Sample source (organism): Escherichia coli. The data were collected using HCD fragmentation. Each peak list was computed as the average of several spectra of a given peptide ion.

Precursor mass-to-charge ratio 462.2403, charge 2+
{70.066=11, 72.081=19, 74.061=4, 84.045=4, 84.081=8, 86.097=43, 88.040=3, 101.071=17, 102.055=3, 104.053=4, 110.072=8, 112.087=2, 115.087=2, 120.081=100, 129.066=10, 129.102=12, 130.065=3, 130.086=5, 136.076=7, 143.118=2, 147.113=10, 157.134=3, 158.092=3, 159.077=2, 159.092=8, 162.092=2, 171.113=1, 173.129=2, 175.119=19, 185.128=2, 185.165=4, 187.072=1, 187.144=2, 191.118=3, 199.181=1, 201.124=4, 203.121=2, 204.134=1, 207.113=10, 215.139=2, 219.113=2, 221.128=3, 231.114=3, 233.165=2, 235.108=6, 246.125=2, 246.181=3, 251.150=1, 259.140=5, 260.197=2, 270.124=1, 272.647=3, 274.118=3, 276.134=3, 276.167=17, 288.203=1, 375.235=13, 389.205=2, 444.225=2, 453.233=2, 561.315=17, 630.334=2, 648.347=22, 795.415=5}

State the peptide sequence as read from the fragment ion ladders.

For the precursor at m/z 462.2403 in charge state 2+, the neutral mass is 922.466 Da.

y series read C-terminus first; origin at water plus a proton (19.018):
y1 175.119: +156.101 = R
y2 276.167: +101.048 = T
y3 375.235: +99.068 = V
y4 561.315: +186.080 = W
y5 648.347: +87.032 = S
y6 795.415: +147.068 = F
Last y -> MH+ (whole peptide): 128.06 = a gap that could be Q, or A + G

Reading the b ions from the N-terminus, with a proton (1.007) as the start:
b? 129.066: +128.059 = a gap that could be Q, or A + G
b? 276.134: +147.068 = F

These steps get as far as [gap 128.059]FSWVTR, leaving the gaps open.

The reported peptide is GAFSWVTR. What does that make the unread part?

- GA: calculated 128.059, observed 128.059
Its calculated mass is 922.466 Da, and the precursor gives 922.466.

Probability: 99%
Annotation:
mz,ion
175.119,y1 +R
276.167,y2 +T
375.235,y3 +V
561.315,y4 +W
648.347,y5 +S
795.415,y6 +F
129.066,b2 +GA
276.134,b3 +F
158.092,y1-NH3
259.140,y2-NH3
272.647,y4-NH3++
630.334,y5-H2O
389.205,y6-H2O++
101.071,a2
453.233,parent-H2O++
173.129,VT-CO internal
191.118,AF-CO internal
201.124,VT internal
207.113,FS-CO internal
219.113,AF internal
235.108,FS internal
246.125,SW-CO internal
274.118,SW internal
72.081,imm(V)
74.061,imm(T)
112.087,imm(R-NH3)
120.081,imm(F)
159.092,imm(W)